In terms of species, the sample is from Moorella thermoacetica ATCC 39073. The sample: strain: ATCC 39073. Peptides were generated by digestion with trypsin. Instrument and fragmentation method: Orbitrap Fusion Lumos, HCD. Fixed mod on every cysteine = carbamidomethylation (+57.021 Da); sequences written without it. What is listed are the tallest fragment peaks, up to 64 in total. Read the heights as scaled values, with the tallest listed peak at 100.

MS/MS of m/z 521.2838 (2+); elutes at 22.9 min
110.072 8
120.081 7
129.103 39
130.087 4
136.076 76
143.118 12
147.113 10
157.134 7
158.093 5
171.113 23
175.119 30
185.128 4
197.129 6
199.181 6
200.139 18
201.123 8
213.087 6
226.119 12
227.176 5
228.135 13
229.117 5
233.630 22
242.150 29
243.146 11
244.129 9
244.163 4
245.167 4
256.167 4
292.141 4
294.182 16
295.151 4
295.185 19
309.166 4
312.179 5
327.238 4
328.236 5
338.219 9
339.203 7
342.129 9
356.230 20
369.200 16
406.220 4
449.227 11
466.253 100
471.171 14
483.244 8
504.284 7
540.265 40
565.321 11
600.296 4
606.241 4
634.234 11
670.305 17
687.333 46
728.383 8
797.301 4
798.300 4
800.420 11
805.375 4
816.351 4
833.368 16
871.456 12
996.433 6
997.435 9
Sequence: VAALFGGGGHR
Conf.: 0.99
Also possible: none found
PTMs: none
Calculated mass: 1040.5516 Da
Bonds covered: 8 of 10
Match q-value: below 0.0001
Neutral mass: 1040.553 Da
Peak identities:
y1: 175.12
y2: 312.18
y3: 369.20
y5: 483.24
y6: 540.27
y7: 687.33
y8: 800.42
y9: 871.46
b2: 171.11
b3: 242.15
y1-NH3: 158.09
y2-NH3: 295.15
y7-NH3: 670.31
a2: 143.12
internal-AAL: 256.17
immonium H: 110.07
immonium F: 120.08
Likely interfering peptide: KAPDEEYYVPGHR, 3+, precursor 520.92. Ions: b2 200.14, y4 466.25, y5 565.32, y6 728.38, b7 833.37, b8 996.43